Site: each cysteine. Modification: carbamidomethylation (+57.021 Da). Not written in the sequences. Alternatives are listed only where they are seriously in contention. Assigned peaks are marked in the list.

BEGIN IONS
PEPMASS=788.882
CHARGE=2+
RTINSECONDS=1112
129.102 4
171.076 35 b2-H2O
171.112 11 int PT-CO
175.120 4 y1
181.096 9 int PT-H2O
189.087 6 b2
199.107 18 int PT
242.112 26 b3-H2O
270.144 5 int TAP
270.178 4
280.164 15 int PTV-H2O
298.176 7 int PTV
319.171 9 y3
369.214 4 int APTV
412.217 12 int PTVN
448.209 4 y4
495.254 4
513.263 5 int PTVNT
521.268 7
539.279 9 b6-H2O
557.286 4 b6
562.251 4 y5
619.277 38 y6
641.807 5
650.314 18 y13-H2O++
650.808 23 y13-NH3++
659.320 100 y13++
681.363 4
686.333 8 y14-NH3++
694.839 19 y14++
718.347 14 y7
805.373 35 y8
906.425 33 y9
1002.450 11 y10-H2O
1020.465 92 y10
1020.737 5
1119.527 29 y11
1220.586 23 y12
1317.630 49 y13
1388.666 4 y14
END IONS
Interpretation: STAPTVNTSVGNESGR, probability 99%
Mods: none | Chemical formula: C62H105N21O27 | Intensity explained: 95% | Cleavages seen: 13 of 15 | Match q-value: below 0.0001 | Order not shown by the fragments: S1-T2, S14-G15

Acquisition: The sample was taken from Caenorhabditis elegans. Protein cleavage by trypsin. Instrument = Orbitrap Exploris 480; fragmentation = HCD.